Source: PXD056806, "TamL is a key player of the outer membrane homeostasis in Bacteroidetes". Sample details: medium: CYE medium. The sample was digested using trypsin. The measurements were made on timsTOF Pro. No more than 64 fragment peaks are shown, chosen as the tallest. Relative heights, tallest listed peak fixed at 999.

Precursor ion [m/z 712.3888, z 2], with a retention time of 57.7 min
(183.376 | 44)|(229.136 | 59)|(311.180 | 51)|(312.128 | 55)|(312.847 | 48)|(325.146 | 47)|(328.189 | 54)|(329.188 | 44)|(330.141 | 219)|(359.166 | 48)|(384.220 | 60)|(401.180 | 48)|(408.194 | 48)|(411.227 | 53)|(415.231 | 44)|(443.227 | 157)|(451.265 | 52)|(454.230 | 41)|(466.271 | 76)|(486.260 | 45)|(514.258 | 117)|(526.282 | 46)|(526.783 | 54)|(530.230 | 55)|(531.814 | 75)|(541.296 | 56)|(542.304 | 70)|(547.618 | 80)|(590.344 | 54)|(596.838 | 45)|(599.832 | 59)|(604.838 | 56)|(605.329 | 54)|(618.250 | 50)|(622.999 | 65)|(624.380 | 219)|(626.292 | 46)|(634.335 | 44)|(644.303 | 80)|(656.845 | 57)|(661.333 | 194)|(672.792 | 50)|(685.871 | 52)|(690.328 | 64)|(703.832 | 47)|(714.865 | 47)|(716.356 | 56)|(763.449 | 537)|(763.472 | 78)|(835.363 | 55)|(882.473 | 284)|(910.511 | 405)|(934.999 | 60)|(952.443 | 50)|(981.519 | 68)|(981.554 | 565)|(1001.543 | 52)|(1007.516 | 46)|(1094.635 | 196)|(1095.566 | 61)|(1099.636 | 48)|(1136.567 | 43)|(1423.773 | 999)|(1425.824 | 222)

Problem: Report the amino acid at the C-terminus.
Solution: R (arginine).

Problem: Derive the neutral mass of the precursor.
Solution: 1422.763 Da, i.e. (m/z − 1.00728) × 2.

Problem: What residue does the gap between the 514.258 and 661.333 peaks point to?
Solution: Observed difference: 147.075. Matching residue: phenylalanine (F). Residue mass: 147.068.

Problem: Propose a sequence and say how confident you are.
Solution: SQNIAFPTVYKR
ID confidence: firm, 99%

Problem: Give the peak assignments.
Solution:
312.128 → b3-H2O
330.141 → b3
415.231 → a4
443.227 → b4
466.271 → y3
514.258 → b5
604.838 → y10^2
644.303 → b6-NH3
661.333 → b6
763.449 → y6
910.511 → y7
981.554 → y8
1094.635 → y9
1423.773 → precursor